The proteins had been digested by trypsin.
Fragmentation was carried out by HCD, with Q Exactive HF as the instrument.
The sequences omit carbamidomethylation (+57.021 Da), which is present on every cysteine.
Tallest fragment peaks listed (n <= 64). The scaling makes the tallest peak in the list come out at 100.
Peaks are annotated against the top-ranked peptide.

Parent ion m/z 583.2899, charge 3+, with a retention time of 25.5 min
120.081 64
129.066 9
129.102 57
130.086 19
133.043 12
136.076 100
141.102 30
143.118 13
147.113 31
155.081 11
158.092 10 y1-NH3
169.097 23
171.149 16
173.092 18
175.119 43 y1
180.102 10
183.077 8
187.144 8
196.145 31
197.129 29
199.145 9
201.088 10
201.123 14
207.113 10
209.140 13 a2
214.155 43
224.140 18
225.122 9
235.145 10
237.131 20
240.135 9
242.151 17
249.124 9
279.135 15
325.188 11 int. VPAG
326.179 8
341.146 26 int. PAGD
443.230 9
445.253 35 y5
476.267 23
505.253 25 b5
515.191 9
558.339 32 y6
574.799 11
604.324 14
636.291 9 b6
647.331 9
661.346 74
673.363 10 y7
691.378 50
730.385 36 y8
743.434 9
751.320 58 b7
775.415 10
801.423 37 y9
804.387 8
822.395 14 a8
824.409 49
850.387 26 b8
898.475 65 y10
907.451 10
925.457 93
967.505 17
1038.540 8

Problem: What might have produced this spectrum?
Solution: HVGPNMDVPAGDIGVGGR
Posterior probability: 99%